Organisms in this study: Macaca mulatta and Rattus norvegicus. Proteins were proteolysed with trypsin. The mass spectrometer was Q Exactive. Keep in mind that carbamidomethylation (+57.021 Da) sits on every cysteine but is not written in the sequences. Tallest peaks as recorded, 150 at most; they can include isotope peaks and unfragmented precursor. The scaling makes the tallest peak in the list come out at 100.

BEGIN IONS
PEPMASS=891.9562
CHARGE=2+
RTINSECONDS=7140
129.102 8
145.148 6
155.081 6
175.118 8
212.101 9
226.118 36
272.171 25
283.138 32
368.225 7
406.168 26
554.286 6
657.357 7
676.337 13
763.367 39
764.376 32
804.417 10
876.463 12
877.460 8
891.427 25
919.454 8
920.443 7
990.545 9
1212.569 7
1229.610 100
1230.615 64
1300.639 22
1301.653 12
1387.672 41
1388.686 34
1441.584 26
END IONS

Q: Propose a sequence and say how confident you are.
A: GPQISAPNVDFNLEGPK
Conf.: secure

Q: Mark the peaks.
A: 657.36 y6; 804.42 y7; 919.45 y8; 1229.61 y11; 1300.64 y12; 1387.67 y13; 155.08 b2; 283.14 b3; 554.29 b6; 129.10 y1-H2O; 1212.57 y11-NH3; 212.10 internal PN; 226.12 internal PQ; 1230.62 y11 13C; 1301.65 y12 13C; 1388.69 y13 13C